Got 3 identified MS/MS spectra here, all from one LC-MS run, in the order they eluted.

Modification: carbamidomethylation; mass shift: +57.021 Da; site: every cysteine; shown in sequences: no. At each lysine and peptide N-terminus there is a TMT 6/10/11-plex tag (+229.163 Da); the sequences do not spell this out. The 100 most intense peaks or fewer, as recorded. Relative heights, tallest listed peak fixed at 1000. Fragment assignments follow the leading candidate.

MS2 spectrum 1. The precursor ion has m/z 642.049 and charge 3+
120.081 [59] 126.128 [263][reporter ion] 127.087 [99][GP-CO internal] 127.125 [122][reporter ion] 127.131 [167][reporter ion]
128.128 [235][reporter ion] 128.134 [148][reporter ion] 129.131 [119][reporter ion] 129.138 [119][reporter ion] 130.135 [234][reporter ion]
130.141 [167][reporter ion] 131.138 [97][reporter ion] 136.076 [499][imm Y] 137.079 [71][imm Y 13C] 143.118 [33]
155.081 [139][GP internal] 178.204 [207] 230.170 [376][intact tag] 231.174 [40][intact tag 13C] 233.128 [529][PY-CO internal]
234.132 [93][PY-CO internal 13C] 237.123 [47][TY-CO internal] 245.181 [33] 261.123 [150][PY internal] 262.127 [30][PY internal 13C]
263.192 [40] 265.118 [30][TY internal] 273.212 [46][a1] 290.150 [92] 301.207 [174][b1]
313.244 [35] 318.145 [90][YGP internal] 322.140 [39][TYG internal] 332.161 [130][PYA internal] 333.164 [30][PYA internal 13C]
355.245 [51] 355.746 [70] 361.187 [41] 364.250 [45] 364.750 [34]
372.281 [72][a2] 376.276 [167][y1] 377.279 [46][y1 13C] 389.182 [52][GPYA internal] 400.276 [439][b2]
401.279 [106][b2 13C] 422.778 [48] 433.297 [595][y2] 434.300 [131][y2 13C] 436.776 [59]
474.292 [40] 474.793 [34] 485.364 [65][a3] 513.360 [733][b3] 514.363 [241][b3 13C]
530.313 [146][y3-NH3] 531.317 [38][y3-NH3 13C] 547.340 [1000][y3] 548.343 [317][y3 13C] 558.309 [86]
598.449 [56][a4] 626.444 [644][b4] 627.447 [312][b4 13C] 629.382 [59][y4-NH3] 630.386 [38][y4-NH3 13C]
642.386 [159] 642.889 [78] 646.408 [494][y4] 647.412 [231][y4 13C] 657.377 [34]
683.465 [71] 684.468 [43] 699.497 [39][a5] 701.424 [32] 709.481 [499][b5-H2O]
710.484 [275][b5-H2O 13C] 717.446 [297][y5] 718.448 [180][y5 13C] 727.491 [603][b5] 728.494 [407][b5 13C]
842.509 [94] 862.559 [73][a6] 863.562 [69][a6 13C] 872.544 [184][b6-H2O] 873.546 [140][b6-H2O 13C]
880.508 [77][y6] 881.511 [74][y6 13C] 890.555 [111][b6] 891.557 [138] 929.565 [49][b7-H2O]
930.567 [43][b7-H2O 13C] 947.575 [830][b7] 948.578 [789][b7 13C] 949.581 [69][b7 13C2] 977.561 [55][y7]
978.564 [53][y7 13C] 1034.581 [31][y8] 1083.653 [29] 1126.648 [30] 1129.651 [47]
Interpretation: AVLITYGPYAVNGK
Est. probability: 0.99
Intensity explained: 90%
Protein match: Methyltransferase-like 26 (Mettl26, Q9DCS2)
Species: Mus musculus
Observed mass: 1923.125 Da

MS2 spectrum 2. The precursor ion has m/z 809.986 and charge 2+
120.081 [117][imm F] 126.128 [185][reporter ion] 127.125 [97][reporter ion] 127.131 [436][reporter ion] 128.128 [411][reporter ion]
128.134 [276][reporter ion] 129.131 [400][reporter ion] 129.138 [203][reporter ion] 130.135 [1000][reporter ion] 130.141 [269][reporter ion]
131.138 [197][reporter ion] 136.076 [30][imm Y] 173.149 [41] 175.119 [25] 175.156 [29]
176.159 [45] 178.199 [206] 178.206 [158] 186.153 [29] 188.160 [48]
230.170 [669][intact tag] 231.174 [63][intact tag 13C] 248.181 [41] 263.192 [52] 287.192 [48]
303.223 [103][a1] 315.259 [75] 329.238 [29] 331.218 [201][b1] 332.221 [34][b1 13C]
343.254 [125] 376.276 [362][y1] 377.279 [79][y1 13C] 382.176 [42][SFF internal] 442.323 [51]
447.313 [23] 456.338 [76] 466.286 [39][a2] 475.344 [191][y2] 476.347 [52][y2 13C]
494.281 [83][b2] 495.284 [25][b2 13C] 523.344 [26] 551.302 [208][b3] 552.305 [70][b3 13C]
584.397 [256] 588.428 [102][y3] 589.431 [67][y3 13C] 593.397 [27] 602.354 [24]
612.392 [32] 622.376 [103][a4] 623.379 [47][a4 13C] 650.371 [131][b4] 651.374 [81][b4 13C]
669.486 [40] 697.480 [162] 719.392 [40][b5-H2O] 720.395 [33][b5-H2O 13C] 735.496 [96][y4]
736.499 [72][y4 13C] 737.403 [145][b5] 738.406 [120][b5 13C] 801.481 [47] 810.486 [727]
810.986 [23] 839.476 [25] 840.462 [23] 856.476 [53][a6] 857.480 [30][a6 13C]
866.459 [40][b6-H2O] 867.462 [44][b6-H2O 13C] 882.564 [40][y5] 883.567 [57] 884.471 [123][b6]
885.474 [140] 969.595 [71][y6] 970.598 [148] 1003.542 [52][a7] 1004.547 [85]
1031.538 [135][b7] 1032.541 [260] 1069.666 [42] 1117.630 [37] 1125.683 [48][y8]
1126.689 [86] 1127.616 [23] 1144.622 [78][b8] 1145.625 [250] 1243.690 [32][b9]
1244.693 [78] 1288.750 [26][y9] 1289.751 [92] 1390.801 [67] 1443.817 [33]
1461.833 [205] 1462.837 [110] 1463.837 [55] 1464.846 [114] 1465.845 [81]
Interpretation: TYGVSFFLVK
Est. probability: 0.99
Intensity explained: 63%
Observed mass: 1617.957 Da

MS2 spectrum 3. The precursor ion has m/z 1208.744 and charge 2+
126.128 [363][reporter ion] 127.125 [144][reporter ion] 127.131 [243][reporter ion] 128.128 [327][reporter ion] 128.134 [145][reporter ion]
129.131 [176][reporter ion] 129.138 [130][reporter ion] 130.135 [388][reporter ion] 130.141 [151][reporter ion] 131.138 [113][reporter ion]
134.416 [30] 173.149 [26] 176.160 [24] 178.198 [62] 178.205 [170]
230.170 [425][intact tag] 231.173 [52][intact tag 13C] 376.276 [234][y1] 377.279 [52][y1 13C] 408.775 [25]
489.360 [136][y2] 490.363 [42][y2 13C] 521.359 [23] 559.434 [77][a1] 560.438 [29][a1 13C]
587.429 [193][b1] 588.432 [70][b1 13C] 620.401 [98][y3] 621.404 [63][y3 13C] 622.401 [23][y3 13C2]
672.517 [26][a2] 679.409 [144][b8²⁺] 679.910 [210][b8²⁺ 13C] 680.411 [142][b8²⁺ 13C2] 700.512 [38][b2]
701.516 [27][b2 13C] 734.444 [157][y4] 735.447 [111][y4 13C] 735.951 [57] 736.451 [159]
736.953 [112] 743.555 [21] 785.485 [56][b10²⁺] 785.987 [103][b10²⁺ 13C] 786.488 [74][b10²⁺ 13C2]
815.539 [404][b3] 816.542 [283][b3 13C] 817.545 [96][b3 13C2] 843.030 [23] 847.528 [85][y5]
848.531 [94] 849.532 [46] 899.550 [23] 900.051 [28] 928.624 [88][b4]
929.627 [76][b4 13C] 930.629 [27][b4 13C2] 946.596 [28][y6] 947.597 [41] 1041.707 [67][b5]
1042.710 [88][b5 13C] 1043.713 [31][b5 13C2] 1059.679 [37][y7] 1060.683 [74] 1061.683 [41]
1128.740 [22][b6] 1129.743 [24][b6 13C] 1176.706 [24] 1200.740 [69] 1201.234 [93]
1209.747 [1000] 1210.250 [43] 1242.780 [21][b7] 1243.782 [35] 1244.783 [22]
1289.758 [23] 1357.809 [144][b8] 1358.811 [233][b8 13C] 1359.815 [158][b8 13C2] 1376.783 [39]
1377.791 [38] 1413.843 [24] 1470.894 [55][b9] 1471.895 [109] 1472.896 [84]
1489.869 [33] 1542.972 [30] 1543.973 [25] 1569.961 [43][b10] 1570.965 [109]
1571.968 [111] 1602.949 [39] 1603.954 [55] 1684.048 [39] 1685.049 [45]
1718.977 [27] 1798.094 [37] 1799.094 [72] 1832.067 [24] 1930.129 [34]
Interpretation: KLDILSNDLVINMLK
Est. probability: 0.99
Intensity explained: 67%
Observed mass: 2415.473 Da

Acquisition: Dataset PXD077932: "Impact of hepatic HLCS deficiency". Sample source (organism): Mus musculus. The sample: run type: fraction series; material: liver; genotype: Hlcs floxed; time: 24 h fasted; tmt mix: eGFP-injected control and iCre-injected Hlcs liver knockout; fraction: 24. Peptides were produced with trypsin as the protease. Acquisition: HCD on Orbitrap Fusion Lumos.